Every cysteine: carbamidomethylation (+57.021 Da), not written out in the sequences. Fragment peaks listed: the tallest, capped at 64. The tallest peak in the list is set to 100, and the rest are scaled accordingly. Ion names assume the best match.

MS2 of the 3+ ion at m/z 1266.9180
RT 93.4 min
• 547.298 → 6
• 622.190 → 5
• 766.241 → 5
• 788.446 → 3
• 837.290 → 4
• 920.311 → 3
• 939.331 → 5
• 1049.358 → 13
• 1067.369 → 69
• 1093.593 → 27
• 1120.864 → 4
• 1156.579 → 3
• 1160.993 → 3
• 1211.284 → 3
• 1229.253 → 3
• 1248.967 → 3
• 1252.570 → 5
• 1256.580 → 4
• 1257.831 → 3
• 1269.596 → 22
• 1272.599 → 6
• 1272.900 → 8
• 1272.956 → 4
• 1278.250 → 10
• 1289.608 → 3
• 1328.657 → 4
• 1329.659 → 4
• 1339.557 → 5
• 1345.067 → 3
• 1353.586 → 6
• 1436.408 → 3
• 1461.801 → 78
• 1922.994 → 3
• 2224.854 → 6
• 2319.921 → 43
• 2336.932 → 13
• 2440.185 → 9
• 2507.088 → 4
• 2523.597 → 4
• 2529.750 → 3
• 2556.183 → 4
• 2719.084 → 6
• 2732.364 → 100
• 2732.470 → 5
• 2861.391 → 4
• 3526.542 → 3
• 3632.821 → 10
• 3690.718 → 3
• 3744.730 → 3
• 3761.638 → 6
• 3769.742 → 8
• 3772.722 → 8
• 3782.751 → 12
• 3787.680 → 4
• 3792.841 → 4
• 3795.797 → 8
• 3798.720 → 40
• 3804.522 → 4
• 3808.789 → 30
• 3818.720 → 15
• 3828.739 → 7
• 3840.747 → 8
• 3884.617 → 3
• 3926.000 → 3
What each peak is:
| m/z | ion |
|---|---|
| 1093.593 | y10 |
| 547.298 | y10++ |
| 1461.801 | y14 |
| 1922.994 | y18 |
| 2732.364 | y25 |
| 2861.391 | y26 |
| 622.190 | b6 |
| 766.241 | b8 |
| 837.290 | b9 |
| 1067.369 | b11 |
| 2224.854 | b21 |
| 920.311 | b10-H2O |
| 1049.358 | b11-H2O |
| 2319.921 | b22-H2O |
| 3798.720 | precursor |
Rank 1: GSCMADGSATEPPVCQEVSCTIPTGIPNGFITFAVK
Probability correct: 0.90
Lower-ranked matches: none in contention
Modifications: only the fixed ones
Formula: C162H256N42O55S4
Calculated mass: 3797.7409 Da
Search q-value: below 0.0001
Protein match: Beta-2-glycoprotein 1 (LOC116043043, A0A8C9YAD3)
Residues the ladder does not order: G1-D6, G7-S8, P12-V18, S19-T21, P23-I26, P27-K36

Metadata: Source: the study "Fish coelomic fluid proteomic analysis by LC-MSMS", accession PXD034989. The protease here was trypsin. For these measurements the instrument was timsTOF Pro.